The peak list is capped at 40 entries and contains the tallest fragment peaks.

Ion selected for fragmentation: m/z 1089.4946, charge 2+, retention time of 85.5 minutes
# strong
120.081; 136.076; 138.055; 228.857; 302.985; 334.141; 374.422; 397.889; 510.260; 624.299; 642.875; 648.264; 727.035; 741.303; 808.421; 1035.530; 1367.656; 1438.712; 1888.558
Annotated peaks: 510.260: y4 | 624.299: y5 +N | 808.421: y7 +AI | 1035.530: y9 +QV | 1367.656: y12 +SNM | 1438.712: y13 +A | 334.141: b3 +GEF | 120.081: immonium F | 136.076: immonium Y
Putative IDs:
  GEFYNEASNMQVAINEAYK	0.90
Explained intensity: 65% | Bonds covered: 7 of 18 | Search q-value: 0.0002 | Observed mass: 2176.975 Da | Stretches of unproven order: G1-F3, Y4-E6, S8-M10, Q11-V12, A13-I14, E16-K19

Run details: Digestion was done with trypsin. Mass spectrometer used: Q Exactive HF.